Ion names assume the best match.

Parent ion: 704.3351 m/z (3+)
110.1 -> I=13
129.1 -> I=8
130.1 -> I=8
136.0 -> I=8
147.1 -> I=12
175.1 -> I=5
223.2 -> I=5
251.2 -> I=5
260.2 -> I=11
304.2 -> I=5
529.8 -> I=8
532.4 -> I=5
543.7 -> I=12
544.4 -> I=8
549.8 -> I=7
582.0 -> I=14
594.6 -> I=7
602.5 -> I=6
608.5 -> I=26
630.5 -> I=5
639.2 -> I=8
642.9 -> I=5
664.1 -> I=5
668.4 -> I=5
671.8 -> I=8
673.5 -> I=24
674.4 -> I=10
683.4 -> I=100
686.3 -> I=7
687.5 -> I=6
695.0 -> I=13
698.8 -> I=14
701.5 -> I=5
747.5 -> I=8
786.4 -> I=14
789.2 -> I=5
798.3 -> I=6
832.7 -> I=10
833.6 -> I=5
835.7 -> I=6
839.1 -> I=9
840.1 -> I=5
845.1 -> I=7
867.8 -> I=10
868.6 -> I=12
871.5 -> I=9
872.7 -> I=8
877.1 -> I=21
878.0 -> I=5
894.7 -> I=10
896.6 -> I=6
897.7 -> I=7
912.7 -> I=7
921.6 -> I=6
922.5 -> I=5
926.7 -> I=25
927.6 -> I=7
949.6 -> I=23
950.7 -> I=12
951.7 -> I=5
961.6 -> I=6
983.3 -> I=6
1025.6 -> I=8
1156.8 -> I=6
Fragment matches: y1 at 147.1; y2 at 260.2; y8 at 896.6; y9 at 1025.6; y10++ at 582.0; b6 at 673.5; b7 at 786.4; b8 at 949.6; b9++ at 543.7; b10++ at 608.5; b15++ at 877.1; b16++ at 926.7; b17++ at 983.3; y1-H2O at 129.1; p-H2O+++ at 698.8; imm. H at 110.1; imm. Y at 136.0; b6 isotope at 674.4; b8 isotope at 950.7
Sequences that fit:
1) TREGNDLYHEMM(ox)TTGVIK (confidence 0.60)
2) TREGNDLYHEM(ox)MTTGVIK (confidence 0.40)
These differ only in where the modification sits.
Protein: ATP synthase subunit beta (ATPB, A0A125YYY5)
Protein positions: 261-278
Precursor neutral mass: 2109.983 Da

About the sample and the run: The sample was prepared from Toxoplasma gondii. The peptides come from proteins digested with trypsin. Instrument = Orbitrap Eclipse. Fragment m/z values are accurate only to about 0.5.